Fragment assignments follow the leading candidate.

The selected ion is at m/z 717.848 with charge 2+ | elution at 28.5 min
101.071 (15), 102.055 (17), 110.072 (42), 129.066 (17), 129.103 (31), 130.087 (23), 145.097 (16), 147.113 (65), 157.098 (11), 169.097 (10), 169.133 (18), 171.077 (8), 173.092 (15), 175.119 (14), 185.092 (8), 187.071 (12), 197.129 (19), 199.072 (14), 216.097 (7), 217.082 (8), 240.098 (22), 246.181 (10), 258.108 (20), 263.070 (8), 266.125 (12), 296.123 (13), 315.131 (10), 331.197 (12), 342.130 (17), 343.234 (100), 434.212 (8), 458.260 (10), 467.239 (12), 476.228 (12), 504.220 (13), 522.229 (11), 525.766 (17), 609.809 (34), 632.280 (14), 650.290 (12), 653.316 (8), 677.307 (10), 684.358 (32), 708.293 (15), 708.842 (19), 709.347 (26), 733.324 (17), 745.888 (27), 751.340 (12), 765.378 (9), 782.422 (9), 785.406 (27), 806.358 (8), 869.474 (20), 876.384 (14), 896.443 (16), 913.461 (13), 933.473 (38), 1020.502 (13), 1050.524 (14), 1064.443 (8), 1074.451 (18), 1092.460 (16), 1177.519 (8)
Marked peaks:
y1 +K	147.113
y2 +V	246.181
y3 +P	343.234
y4 +D	458.260
y6 +PE	684.358
y7 +T	785.406
y8 +Q	913.461
y9 +H	1050.524
y9^2+	525.766
y11^2+ +PA	609.809
b2 +ES	217.082
b5 +PAH	522.229
b6 +Q	650.290
b7 +T	751.340
b10 +PED	1092.460
y1-18	129.103
y1-17	130.087
y8-17	896.443
b2-18	199.072
b3-18	296.123
b5-18	504.220
b6-18	632.280
b7-18	733.324
b10-18	1074.451
a1	102.055
prec-18^2+	708.842
internal SP-28	157.098
internal PA	169.097
internal PV-28	169.133
internal SP	185.092
internal PV	197.129
internal HQ	266.125
internal PED	342.130
internal PAHQ	434.212
imm Q	101.071
imm H	110.072
prec-18^2+ 13C	709.347
Best hit: ESPAHQTPEDPVK
Estimated confidence: 99%
Modified residues: none | Molecular formula: C61H95N17O23 | Monoisotopic mass: 1433.6787 Da | Bonds covered: 9 of 12 | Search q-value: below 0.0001 | Protein: G patch domain-containing protein 4 (Dmel\CG15561, Q9V9Z8) | Residues whose order the peaks leave open: E1-S2, P3-A4, P8-E9

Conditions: Taxon: Drosophila melanogaster. Digestion was done with trypsin. Setup: Q Exactive, HCD.